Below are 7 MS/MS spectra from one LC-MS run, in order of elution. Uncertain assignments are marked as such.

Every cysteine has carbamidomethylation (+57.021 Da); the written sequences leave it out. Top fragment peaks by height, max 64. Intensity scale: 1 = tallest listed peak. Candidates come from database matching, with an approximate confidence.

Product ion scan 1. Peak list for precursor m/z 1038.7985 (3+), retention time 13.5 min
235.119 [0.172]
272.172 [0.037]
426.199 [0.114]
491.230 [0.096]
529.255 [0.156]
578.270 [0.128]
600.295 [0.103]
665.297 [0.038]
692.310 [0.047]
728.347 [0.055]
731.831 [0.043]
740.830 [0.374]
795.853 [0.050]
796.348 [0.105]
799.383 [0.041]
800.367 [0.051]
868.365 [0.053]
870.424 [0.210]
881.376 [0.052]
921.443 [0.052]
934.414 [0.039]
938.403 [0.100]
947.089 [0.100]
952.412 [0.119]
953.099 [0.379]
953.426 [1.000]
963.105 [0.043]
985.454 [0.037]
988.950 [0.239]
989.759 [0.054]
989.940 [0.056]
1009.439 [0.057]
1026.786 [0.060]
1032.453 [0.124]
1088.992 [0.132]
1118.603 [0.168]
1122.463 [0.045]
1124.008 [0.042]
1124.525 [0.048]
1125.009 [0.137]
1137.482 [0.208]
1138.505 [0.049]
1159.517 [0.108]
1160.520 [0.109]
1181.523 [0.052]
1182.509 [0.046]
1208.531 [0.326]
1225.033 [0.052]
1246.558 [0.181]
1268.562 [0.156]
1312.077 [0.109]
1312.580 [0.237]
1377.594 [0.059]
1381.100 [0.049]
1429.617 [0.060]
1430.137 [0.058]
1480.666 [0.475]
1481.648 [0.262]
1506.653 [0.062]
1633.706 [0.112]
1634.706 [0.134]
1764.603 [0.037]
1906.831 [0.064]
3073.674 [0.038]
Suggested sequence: AGQPHSSSDAAQAPAEQPHSSSDAAQAPCPR with an M+1 precursor (strong, 90%)
Chemical formula: C125H193N43O49S
Protein match: DNA-3-methyladenine glycosylase (MPG, P29372)
Position in protein: 28-58
Annotation:
m/z 953.426: y18++
m/z 1480.666: y14
m/z 740.830: y14++
m/z 1208.531: b13
m/z 988.950: y19++
m/z 1312.580: y26++ M+1
m/z 870.424: y8
m/z 1137.482: b12
m/z 1246.558: y12
m/z 235.119: internal PH
m/z 1268.562: y25++
m/z 529.255: y4
m/z 1634.706: b17 M+1
m/z 578.270: b6
m/z 1032.453: p-H2O+++
m/z 426.199: internal PAEQ
m/z 1633.706: b17
m/z 1312.077: y26++
m/z 1160.520: y11 M+1
m/z 1159.517: y11
m/z 796.348: y15-NH3++
m/z 600.295: y5
m/z 938.403: b10
m/z 491.230: b5
m/z 1009.439: b11
m/z 728.347: y6
m/z 1225.033: y24++
m/z 1181.523: y23++
m/z 795.853: y15-H2O++
m/z 692.310: y13++
m/z 1122.463: b23++
m/z 731.831: y14-H2O++
m/z 1124.008: y22++
m/z 799.383: y7
m/z 934.414: b19++
m/z 665.297: b7
m/z 985.454: y9
m/z 272.172: y2

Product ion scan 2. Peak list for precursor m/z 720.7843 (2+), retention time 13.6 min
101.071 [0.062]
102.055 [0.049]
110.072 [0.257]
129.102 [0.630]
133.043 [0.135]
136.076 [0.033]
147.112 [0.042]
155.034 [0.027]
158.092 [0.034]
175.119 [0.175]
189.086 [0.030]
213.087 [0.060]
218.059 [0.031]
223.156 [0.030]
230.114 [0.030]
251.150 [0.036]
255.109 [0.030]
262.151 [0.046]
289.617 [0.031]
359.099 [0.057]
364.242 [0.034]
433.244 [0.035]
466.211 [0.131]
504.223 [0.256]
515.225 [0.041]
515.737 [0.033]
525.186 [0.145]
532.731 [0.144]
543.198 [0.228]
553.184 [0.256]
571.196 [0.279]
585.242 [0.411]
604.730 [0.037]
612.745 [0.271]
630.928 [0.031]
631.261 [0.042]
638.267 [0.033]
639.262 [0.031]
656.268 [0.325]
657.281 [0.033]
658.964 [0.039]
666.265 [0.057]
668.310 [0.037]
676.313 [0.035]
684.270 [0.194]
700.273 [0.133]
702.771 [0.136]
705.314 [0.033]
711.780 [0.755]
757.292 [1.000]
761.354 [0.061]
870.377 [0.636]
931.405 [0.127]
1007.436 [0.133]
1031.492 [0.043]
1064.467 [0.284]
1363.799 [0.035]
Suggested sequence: ESCGHLGDCYSR (very strong, 99%)
Chemical formula: C56H85N19O22S2
Protein match: BLOC-2 complex member HPS3 (HPS3, Q969F9)
Position in protein: 553-564
Annotation:
m/z 757.292: y6
m/z 711.780: p-H2O++
m/z 870.377: y7
m/z 585.242: y4
m/z 656.268: y11++
m/z 1064.467: y9
m/z 571.196: b5
m/z 612.745: y10++
m/z 110.072: immonium H
m/z 553.184: b5-H2O
m/z 504.223: y8++
m/z 543.198: a5
m/z 684.270: b6
m/z 175.119: y1
m/z 532.731: y9++
m/z 133.043: immonium C(cam)
m/z 1007.436: y8
m/z 700.273: y5
m/z 359.099: b3-H2O
m/z 666.265: b6-H2O
m/z 102.055: a1
m/z 262.151: y2
m/z 251.150: internal HL
m/z 158.092: y1-NH3
m/z 136.076: immonium Y
m/z 218.059: internal CG
m/z 223.156: internal HL-CO
m/z 189.086: a2

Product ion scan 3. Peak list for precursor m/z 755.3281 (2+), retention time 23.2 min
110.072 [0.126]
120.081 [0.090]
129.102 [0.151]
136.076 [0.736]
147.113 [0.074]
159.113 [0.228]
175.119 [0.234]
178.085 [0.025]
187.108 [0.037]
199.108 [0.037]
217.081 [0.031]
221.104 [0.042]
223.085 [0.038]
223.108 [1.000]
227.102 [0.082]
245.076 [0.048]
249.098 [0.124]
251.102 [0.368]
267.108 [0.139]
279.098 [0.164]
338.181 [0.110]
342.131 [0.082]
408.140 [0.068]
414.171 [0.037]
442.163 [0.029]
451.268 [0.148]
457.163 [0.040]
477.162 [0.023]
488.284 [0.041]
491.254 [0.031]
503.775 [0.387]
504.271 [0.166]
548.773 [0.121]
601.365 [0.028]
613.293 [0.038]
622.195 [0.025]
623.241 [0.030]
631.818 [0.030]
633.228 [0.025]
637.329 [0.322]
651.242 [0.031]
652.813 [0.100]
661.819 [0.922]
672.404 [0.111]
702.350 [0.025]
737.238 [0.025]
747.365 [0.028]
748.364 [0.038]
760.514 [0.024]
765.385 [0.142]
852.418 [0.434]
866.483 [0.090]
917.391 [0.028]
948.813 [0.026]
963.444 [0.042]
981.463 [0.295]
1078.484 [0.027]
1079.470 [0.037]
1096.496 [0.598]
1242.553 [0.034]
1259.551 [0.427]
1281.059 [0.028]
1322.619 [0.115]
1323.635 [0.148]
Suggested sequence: SYYDESQGEIYR (very strong, 99%)
Chemical formula: C66H92N16O25
Protein match: Protein MEMO1 (MEMO1, Q9Y316)
Position in protein: 200-211
Annotation:
m/z 223.108: a2
m/z 136.076: immonium Y
m/z 1096.496: y9
m/z 852.418: y7
m/z 1259.551: y10
m/z 251.102: b2
m/z 637.329: y5
m/z 981.463: y8
m/z 175.119: y1
m/z 279.098: internal YD
m/z 451.268: y3
m/z 765.385: y6
m/z 338.181: y2
m/z 408.140: internal YDE
m/z 245.076: internal DE
m/z 963.444: y8-H2O
m/z 748.364: y6-NH3
m/z 414.171: b3
m/z 1079.470: y9-NH3
m/z 217.081: internal ES
m/z 442.163: internal YYD
m/z 1078.484: y9-H2O

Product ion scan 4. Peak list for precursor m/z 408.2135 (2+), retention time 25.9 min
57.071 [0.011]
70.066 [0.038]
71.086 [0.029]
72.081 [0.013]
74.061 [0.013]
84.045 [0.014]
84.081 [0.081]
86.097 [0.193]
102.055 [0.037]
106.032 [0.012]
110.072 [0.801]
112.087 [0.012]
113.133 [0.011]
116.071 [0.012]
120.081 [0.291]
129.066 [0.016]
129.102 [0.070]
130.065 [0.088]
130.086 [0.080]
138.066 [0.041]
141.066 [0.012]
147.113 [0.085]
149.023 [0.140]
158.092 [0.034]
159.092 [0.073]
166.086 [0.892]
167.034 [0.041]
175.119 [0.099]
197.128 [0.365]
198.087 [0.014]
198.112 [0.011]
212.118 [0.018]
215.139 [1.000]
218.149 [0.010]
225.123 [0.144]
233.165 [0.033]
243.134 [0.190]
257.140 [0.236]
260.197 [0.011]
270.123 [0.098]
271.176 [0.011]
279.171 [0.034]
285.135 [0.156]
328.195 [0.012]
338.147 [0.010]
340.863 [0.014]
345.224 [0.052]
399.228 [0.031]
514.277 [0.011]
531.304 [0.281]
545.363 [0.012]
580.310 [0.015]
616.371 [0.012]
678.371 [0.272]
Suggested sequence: HFWTPK (weak, 55%); alternatively other (weak, 45%)
Annotation:
m/z 110.072: immonium H
m/z 120.081: immonium F
m/z 678.371: y5
m/z 257.140: a2
m/z 285.135: b2
m/z 147.113: y1
m/z 84.081: immonium K-NH3
m/z 130.086: y1-NH3
m/z 159.092: immonium W
m/z 129.102: y1-H2O
m/z 70.066: immonium P
m/z 74.061: immonium T

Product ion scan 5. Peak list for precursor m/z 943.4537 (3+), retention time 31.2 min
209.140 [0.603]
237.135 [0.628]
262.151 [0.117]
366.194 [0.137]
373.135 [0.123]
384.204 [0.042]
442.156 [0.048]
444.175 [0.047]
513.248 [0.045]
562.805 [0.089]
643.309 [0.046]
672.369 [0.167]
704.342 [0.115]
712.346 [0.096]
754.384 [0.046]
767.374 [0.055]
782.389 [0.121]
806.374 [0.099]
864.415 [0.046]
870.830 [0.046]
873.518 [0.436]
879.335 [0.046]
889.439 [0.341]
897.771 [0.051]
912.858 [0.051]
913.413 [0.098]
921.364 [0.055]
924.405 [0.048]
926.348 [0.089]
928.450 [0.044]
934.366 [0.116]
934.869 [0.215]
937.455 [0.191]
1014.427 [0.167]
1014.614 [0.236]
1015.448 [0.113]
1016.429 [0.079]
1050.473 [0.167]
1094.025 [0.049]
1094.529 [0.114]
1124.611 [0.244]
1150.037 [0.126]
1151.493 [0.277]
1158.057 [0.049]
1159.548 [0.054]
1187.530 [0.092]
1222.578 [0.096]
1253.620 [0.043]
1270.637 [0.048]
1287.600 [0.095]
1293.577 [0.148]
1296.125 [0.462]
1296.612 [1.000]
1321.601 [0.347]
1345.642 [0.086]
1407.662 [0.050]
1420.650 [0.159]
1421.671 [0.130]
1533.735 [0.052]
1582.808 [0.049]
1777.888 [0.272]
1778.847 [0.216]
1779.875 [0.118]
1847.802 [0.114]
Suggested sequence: HVFEQASNHPFLVGLHSCFQTESR with an M+1 precursor (strong, 90%)
Chemical formula: C125H183N37O37S
Protein match: Protein kinase C iota type (PRKCI, P41743)
Position in protein: 304-327
Annotation:
m/z 237.135: b2
m/z 209.140: a2
m/z 1296.125: y22++
m/z 1321.601: y11
m/z 889.439: y15++
m/z 1151.493: y9
m/z 1777.888: y15
m/z 937.455: p-NH3+++
m/z 1050.473: b9
m/z 1014.427: y8
m/z 1420.650: y12
m/z 366.194: b3-H2O
m/z 782.389: b14++
m/z 262.151: y2
m/z 704.342: b12++
m/z 1094.529: y19++ M+1
m/z 913.413: b8
m/z 1222.578: y21++
m/z 712.346: b6
m/z 1287.600: y22-NH3++
m/z 1345.642: y23++
m/z 767.374: y6
m/z 1159.548: b20-H2O++
m/z 1533.735: y13
m/z 1407.662: b12
m/z 1158.057: y20++
m/z 1094.025: y19++
m/z 513.248: b4
m/z 384.204: b3

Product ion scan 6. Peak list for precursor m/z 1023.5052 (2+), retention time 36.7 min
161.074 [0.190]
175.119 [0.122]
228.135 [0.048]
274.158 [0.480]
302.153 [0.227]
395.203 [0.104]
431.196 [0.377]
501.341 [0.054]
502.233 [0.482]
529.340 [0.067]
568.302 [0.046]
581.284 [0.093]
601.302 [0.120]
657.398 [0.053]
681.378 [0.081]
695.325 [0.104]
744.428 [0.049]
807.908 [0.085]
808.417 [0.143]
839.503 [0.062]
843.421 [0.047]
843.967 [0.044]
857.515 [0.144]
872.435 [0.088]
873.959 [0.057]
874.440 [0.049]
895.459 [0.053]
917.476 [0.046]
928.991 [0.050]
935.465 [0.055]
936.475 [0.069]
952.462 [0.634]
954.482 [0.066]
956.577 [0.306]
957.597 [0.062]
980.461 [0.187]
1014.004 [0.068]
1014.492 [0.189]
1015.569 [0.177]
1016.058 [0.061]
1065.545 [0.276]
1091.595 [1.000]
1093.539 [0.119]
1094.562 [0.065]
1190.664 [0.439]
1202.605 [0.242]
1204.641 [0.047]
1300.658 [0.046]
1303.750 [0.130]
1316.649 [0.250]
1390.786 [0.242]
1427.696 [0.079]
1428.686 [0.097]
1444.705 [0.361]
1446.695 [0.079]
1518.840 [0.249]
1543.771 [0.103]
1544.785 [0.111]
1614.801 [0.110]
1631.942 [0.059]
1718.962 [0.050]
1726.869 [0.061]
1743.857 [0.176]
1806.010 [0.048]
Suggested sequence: (+42.01)-M(+15.99)IEAVQNHIGSLNWGYR (strong, 90%)
Chemical formula: C90H136N26O27S
Protein match: Thioredoxin reductase 1, cytoplasmic (TXNRD1, Q16881)
Position in protein: 251-267
Annotation:
m/z 952.462: y8
m/z 1444.705: y12
m/z 1065.545: y9
m/z 1316.649: y11
m/z 1202.605: y10
m/z 1014.492: p-H2O++
m/z 1743.857: y15
m/z 808.417: y6
m/z 175.119: y1
m/z 1544.785: y13 M+1
m/z 1614.801: y14
m/z 395.203: y3
m/z 695.325: y5
m/z 1543.771: y13
m/z 581.284: y4
m/z 872.435: y15++
m/z 807.908: y14++
m/z 1427.696: y12-NH3
Probably co-isolated: KISSIQSIVPALEIANAHR [z=2] - y6 681.378, b7 744.428, b8 857.515, b9 956.577, y10 1091.595, y11 1190.664, y12 1303.750, y13 1390.786, y14 1518.840, y16 1718.962

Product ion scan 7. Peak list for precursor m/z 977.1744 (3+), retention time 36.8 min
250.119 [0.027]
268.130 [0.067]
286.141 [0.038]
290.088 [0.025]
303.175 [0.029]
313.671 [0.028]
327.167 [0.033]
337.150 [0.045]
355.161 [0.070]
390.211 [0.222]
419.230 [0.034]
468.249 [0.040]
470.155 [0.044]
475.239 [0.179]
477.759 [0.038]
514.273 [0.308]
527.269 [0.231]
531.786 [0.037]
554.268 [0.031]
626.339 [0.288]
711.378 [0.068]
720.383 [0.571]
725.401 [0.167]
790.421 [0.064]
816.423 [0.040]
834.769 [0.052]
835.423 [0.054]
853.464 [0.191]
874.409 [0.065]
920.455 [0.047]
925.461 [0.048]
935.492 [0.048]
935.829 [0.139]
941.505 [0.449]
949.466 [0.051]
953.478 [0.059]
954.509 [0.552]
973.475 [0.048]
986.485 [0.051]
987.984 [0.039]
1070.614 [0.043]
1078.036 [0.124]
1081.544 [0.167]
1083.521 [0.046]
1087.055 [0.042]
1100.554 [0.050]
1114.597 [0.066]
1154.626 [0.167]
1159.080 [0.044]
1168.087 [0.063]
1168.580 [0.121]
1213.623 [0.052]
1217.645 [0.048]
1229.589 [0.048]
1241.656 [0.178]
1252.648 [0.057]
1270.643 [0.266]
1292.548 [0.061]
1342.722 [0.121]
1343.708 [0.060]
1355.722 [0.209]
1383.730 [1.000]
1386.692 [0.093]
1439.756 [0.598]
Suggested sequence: (+42.01)-QPIPASSMPQQIGIPTSSLTQVVHSAGR (strong, 90%)
Chemical formula: C126H209N37O41S
Protein match: Serine/threonine-protein kinase WNK1 (WNK1, Q9H4A3)
Position in protein: 1229-1256
Annotation:
m/z 1439.756: y14
m/z 720.383: y14++
m/z 954.509: y9
m/z 626.339: y6
m/z 527.269: y5
m/z 390.211: y4
m/z 853.464: y8
m/z 1241.656: y12
m/z 1154.626: y11
m/z 725.401: y7
m/z 1342.722: y13
m/z 711.378: y14-H2O++
m/z 268.130: b2
m/z 477.759: y9++
m/z 286.141: internal PTS
m/z 303.175: y3
m/z 313.671: y6++
m/z 250.119: b2-H2O

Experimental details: The biological source of the sample is Homo sapiens. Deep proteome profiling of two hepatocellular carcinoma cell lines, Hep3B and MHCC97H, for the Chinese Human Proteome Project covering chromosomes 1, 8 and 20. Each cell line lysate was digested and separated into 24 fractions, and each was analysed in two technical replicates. Conditions of this sample: run type: fraction series; strain: MHCC97H; material: cells; health: hepatocellular carcinoma; method: Q Exactive, data-dependent LC-MS/MS; fraction: fraction 17. The experiment used HCD for fragmentation.